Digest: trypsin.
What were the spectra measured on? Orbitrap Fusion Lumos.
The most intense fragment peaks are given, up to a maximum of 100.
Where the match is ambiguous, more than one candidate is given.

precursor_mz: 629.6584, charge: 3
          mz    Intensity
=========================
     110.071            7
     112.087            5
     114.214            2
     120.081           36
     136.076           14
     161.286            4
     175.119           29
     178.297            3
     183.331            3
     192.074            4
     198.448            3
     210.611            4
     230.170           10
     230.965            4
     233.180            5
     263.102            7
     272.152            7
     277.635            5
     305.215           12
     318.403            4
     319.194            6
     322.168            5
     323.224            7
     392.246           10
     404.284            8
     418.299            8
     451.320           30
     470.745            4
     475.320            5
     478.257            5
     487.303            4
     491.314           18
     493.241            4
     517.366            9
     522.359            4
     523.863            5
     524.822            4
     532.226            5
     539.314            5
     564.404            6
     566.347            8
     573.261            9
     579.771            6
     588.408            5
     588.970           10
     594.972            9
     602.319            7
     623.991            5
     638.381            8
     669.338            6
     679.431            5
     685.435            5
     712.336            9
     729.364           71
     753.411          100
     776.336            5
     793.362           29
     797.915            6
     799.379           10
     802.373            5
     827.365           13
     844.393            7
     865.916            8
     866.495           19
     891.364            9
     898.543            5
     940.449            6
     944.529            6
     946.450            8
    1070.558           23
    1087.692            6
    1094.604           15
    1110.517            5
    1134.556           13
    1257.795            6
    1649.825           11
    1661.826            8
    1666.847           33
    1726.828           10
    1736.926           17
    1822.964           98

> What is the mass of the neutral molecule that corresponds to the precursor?
The value is 1885.953 Da, the product of (m/z − 1.00728) and 3.

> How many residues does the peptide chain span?
A total of 13 residues.

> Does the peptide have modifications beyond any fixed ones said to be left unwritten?
Yep: a TMTpro tag on the N-terminus and oxidation on M11.

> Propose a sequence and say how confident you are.
(tmtpro)-SVFDILDGEEM(ox)RR
How sure: secure

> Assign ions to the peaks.
753.411 b4, 729.364 y6-CH4SO, 120.081 Imm-F, 175.119 y1, 793.362 y6, 1070.558 y9-CH4SO, 866.495 b5, 491.314 b2, 1094.604 b7, 1134.556 y9, 305.215 whole tag, 392.246 b1, 891.364 y7-NH3, 638.381 b3, 844.393 y7-CH4SO, 478.257 y3, 776.336 y6-NH3, 112.087 Imm-R-NH3

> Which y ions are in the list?
y1, y3, y6 and y9.

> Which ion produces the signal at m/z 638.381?
The ion b3 accounts for m/z 638.381: the first 3 residues (SVF), charge 1+.